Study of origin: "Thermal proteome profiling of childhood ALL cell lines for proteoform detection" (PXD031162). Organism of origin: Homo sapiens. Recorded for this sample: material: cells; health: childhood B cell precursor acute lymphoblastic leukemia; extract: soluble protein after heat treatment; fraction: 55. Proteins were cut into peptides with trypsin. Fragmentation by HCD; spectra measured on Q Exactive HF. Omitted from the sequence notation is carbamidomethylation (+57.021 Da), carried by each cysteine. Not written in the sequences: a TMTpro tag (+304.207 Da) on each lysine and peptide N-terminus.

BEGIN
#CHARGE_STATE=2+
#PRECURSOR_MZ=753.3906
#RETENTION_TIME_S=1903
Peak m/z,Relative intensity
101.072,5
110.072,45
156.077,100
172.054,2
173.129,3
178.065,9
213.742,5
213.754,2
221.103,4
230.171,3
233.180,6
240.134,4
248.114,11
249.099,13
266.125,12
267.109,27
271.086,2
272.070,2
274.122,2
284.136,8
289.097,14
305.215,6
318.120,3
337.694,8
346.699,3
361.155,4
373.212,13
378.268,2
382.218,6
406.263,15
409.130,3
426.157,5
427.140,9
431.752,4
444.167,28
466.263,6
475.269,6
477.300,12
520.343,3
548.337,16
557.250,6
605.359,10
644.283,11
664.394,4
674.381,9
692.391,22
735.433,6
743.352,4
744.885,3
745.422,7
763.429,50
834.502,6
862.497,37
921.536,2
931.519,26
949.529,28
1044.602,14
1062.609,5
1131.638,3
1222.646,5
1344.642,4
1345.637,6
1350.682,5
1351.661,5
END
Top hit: TAAGSAVSICQH [99%]
Modified residues: only the fixed ones; Calculated monoisotopic mass: 1504.7629 Da; Share of listed intensity explained: 80%; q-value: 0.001; Protein match: Huntingtin (HTT, P42858); Position in protein: 269-280; Taxon: Homo sapiens; Observed mass: 1504.767 Da; Stretches of unproven order: none
Assignments: 101.072 is Q immonium, 110.072 is H immonium, 156.077 is y1, 266.125 is y2-H2O, 267.109 is y2-NH3, 274.122 is internal-IC, 284.136 is y2, 289.097 is internal-CQ, 305.215 is cleaved tag, 361.155 is internal-SIC, 378.268 is a1, 406.263 is b1, 426.157 is y3-H2O, 427.140 is y3-NH3, 444.167 is y3, 477.300 is b2, 520.343 is a3, 548.337 is b3, 557.250 is y4, 605.359 is b4, 644.283 is y5, 664.394 is a5, 674.381 is b5-H2O, 692.391 is b5, 735.433 is a6, 743.352 is y6, 745.422 is b6-H2O, 763.429 is b6, 834.502 is a7, 862.497 is b7, 921.536 is a8, 931.519 is b8-H2O, 949.529 is b8, 1044.602 is b9-H2O, 1062.609 is b9, 1222.646 is b10